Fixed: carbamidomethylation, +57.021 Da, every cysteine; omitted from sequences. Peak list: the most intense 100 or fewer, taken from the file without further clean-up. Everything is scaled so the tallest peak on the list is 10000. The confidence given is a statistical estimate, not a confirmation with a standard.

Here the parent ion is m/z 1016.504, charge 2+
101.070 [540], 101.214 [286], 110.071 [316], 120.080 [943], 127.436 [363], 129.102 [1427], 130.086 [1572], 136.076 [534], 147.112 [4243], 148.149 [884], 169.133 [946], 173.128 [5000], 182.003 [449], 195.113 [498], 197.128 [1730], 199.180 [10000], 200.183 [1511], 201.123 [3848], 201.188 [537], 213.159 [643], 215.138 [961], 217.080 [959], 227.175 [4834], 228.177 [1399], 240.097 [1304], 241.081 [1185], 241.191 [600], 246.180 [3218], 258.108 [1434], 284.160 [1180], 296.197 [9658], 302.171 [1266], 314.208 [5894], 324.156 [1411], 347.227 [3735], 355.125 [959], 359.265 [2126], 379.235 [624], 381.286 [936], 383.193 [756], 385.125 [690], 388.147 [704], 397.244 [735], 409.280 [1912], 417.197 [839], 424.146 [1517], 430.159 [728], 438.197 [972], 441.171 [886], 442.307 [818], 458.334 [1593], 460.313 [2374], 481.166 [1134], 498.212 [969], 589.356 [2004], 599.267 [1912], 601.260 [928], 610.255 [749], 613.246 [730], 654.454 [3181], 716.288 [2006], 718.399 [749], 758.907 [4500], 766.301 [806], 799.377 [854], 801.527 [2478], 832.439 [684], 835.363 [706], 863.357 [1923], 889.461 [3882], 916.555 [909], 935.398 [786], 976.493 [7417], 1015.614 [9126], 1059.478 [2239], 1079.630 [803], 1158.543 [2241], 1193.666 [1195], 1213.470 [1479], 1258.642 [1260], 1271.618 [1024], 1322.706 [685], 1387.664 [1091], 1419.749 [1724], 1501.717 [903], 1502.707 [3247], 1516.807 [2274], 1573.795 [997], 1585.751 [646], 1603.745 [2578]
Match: QENSGPPENYDFPVVIVK
How sure: secure
Calculated mass: 2030.9949 Da; Explained intensity: 37%; Cleavages seen: 14 of 17; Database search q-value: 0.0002; Precursor neutral mass: 2030.993 Da; Order taken from the database: Q1-E2, N3-S4, P13-V14
Fragment matches: a(1) = 101.07, imm(F) = 120.08, y(1)-H2O = 129.10, y(1)-NH3 = 130.09, imm(Y) = 136.08, y(1) = 147.11, b(2)-H2O = 240.10, b(2)-NH3 = 241.08, y(2) = 246.18, b(2) = 258.11, int. PVV = 296.20, int. PPE = 324.16, b(3)-NH3 = 355.13, y(3) = 359.27, int. ENSG = 388.15, int. PVVI = 409.28, int. PPEN = 438.20, b(4)-H2O = 441.17, y(4) = 458.33, int. PPENY = 601.26, b(6) = 613.25, y(6) = 654.45, int. PPENYD = 716.29, y(13) 2+ = 758.91, int. PENYDF = 766.30, y(7) = 801.53, y(8) = 916.56, b(9)-H2O = 935.40, y(9) = 1079.63, y(10) = 1193.67, b(11)-H2O = 1213.47, y(11) = 1322.71, y(12) = 1419.75, y(13) = 1516.81, y(14) = 1573.80

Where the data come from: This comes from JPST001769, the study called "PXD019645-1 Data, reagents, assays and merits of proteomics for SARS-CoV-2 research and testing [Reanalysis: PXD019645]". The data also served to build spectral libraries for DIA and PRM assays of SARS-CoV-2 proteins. enzyme=trypsin. Which instrument? Orbitrap Fusion Lumos.